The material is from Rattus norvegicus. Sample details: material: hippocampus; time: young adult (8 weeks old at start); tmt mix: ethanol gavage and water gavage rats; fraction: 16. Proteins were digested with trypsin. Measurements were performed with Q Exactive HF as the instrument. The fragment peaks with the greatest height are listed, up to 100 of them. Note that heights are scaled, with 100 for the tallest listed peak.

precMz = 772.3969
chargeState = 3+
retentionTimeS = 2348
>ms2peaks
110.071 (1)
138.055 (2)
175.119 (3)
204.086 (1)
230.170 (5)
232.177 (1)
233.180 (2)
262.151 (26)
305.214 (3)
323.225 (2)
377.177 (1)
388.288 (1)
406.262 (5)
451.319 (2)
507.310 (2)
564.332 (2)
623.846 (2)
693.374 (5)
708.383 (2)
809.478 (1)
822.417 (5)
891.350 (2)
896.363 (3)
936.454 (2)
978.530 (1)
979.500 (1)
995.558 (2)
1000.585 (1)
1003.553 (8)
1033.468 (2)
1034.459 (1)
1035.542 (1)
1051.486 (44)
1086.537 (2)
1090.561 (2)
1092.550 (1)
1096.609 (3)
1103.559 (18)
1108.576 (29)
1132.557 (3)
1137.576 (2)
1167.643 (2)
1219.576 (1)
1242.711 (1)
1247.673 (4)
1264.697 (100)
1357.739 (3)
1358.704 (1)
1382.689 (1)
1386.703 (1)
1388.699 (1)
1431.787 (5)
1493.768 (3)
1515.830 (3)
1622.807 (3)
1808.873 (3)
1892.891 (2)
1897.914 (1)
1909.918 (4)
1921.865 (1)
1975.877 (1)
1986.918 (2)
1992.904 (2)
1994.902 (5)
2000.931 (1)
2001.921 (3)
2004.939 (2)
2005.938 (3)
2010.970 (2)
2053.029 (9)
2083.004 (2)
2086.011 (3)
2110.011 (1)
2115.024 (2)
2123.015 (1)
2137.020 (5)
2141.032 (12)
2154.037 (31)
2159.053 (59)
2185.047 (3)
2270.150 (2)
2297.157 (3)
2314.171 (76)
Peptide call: (+304.21)-TTGEENDPATWK(+304.21)N(+0.98)SR (secure, 99%)
Elemental formula: C86[13C]14H157N23[15N]4O35 | Intensity explained: 42% | Backbone bonds with an ion: 14 of 14 | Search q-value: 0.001 | Source protein: Dynamin-1-like protein (Dnm1l, O35303) | Position in protein: 78-92 | Species: Rattus norvegicus | Neutral mass: 2314.169 Da | Order taken from the database: none
Annotated peaks:
m/z 175.119: y1
m/z 262.151: y2
m/z 305.214: whole tag
m/z 377.177: y3
m/z 406.262: b1
m/z 507.310: b2
m/z 564.332: b3
m/z 623.846: y8-H2O++
m/z 693.374: b4
m/z 809.478: y4
m/z 822.417: b5
m/z 936.454: b6
m/z 978.530: y5-NH3
m/z 995.558: y5
m/z 1003.553: int. PATWK(+304.21)N(+0.98)
m/z 1033.468: b7-H2O
m/z 1034.459: b7-NH3
m/z 1051.486: b7
m/z 1096.609: y6
m/z 1167.643: y7
m/z 1219.576: b9
m/z 1247.673: y8-NH3
m/z 1264.697: y8
m/z 1493.768: y10
m/z 1622.807: y11
m/z 1808.873: y13
m/z 1892.891: y14-NH3
m/z 1909.918: y14